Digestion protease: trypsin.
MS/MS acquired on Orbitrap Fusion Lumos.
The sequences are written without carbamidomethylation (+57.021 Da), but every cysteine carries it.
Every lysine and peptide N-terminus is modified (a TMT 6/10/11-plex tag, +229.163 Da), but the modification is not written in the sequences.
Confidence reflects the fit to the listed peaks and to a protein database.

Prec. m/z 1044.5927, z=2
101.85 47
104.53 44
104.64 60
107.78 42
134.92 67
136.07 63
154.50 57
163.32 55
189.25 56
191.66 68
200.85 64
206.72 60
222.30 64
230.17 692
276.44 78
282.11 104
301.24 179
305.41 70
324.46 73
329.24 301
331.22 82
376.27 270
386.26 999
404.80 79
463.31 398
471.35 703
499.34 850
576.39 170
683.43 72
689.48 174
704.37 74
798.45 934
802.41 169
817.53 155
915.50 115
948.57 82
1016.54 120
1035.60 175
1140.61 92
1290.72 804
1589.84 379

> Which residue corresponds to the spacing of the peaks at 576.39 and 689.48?
The residue mass of leucine or isoleucine (L/I) is 113.08, which matches the gap of 113.09.

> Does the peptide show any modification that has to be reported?
Nope.

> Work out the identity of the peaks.
y1+ +K = 376.27, y2+ +S = 463.31, y3+ +I = 576.39, y4+ +L = 689.48, y6+ +GA = 817.53, y7+ +M = 948.57, y8+ +S = 1035.60, y11+ +PSA = 1290.72, y14+ +PSD = 1589.84, b1+ +V = 329.24, b2+ +G = 386.26, b3+ +I = 499.34, b5+ +PS = 683.43, b6+ +D = 798.45, b10+ = 1140.61, a1+ = 301.24, a3+ = 471.35, cleaved tag = 230.17

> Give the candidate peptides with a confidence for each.
  VGIPSDPSASMGALISK - 0.99

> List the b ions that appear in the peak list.
b1, b2, b3, b5, b6 and b10.

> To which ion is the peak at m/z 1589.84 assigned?
The peak at m/z 1589.84 comes from y14+, that is, the last 14 residues (PSDPSASMGALISK), charge 1+.

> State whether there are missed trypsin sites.
Zero missed sites.